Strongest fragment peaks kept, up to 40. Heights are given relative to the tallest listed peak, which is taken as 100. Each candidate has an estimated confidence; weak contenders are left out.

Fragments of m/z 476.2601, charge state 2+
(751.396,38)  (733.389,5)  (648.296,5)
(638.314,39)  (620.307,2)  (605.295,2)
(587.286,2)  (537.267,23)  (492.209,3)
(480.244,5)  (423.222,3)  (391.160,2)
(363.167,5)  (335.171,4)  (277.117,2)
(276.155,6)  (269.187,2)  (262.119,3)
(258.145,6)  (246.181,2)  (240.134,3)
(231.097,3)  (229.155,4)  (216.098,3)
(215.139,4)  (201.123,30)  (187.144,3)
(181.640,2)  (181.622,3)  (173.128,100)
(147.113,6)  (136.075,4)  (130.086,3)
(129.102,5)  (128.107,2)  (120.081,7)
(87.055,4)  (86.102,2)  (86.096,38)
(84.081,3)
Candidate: SLLTGGFEK
How sure: 99%
Alternatives: none found
PTMs: none | Explained intensity: 88% | Backbone bonds with an ion: 7 of 8 | From protein: Serine-threonine kinase receptor-associated protein (At1g52730, Q9SSS7) | Protein's organism: Arabidopsis thaliana | Measured neutral mass: 950.506 Da
Ion assignments:
ion	m/z
imm. K-NH3	84.081
imm. L/I	86.096
imm. F	120.081
y1-H2O	129.102
y1-NH3	130.086
y1	147.113
a2	173.128
LT-CO internal	187.144
b2	201.123
LT internal	215.139
TGG internal	216.098
y2-H2O	258.145
GGF internal	262.119
y2	276.155
FE internal	277.117
TGGF internal	363.167
GGFE internal	391.160
y3	423.222
y4	480.244
y5	537.267
y6-H2O	620.307
y6	638.314
y7-H2O	733.389
y7	751.396

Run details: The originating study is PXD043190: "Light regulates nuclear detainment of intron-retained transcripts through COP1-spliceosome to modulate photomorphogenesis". The sample comes from Arabidopsis thaliana. Recorded for this sample: genotype: DCS3 overexpression (HA tag); treatment: immunoprecipitation bait DCS3 (HA tag). The proteins underwent trypsin digestion. Mass spectrometer Orbitrap Fusion, fragmentation HCD.